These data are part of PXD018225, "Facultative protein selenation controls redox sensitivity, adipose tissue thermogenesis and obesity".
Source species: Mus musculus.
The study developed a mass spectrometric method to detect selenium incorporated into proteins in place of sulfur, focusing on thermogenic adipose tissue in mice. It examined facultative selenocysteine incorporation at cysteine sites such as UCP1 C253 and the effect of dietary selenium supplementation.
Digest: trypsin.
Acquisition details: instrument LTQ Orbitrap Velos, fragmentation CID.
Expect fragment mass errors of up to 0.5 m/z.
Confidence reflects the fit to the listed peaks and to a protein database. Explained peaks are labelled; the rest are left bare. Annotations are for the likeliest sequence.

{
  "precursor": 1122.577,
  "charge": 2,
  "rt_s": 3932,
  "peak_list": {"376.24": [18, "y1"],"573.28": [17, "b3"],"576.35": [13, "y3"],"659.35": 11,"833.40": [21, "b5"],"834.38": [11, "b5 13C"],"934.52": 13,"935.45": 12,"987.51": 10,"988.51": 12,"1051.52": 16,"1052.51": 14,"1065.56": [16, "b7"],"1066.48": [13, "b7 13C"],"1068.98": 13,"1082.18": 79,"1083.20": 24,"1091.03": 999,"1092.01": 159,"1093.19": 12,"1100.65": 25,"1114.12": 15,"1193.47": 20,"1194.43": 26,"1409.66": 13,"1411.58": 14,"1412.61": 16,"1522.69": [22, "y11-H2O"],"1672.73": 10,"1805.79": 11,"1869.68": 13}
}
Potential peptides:
- [TMT6plex]-LTEMETMQSQLM[Oxidation]AEK[TMT6plex] (90%)
Elemental formula: C88[13C]8H164N20[15N]2O32S3
Calculated mass: 2243.1253 Da